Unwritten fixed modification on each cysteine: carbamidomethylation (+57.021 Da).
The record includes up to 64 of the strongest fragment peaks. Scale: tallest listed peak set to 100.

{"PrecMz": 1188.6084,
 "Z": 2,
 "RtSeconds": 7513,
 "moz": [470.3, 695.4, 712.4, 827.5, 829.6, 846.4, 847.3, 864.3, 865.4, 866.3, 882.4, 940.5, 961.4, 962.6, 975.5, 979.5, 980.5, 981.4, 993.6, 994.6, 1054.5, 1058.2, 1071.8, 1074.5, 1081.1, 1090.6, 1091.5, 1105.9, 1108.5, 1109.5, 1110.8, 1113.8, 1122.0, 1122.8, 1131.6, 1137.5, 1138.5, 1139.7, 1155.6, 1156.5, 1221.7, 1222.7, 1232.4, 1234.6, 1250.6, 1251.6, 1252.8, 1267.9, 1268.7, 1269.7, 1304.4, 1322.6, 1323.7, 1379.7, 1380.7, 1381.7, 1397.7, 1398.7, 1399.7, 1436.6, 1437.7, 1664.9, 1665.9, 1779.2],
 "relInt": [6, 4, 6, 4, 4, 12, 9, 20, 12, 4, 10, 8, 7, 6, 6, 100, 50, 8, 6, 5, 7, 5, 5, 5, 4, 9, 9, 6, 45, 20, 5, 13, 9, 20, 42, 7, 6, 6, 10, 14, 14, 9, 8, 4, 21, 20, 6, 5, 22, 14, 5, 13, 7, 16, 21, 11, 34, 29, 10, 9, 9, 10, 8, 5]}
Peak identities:
- 882.4: y8
- 979.5: y9
- 1108.5: y10
- 1221.7: y11
- 1322.6: y12
- 1436.6: y13
- 1664.9: y15
- 470.3: b4
- 712.4: b6
- 827.5: b7
- 940.5: b8
- 1054.5: b9
- 1155.6: b10
- 1268.7: b11
- 1397.7: b12
- 961.4: y9-H2O
- 1090.6: y10-H2O
- 1058.2: y19-H2O(2+)
- 695.4: b6-NH3
- 1137.5: b10-H2O
- 1250.6: b11-H2O
- 1379.7: b12-H2O
- 1380.7: b12-NH3
- 1122.0: y20-H2O(2+) or b20-H2O(2+)
- 962.6: y9-H2O 13C
- 980.5: y9 13C
- 1109.5: y10 13C
- 1222.7: y11 13C
- 1251.6: b11-H2O 13C
- 1269.7: b11 13C
- 1323.7: y12 13C
- 1381.7: b12-NH3 13C
- 1398.7: b12 13C
- 1437.7: y13 13C
- 1665.9: y15 13C
Likeliest peptide: DQIIEIDLNTLEPHLNGPFTP (strong)
Modifications: none
Molecular formula: C107H166N26O35
Monoisotopic mass: 2375.2009 Da
Precursor error: +0.6 ppm
Explained intensity: 69%
Bond coverage: 9 of 20
Species: Schizosaccharomyces pombe
Precursor neutral mass: 2375.202 Da
Residues the ladder does not order: D1-I4, E5-I6, H14-P21

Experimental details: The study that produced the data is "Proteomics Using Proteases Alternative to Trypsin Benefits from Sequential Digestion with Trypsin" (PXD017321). Taxon: Schizosaccharomyces pombe OY26. Sample conditions: strain: oy26; material: whole cell lysate; extract: in-gel digest with AspN. The digesting enzyme was Asp-N. Setup: LTQ Orbitrap Elite, CID. Low-resolution MS/MS; allow 0.5 m/z on fragment masses.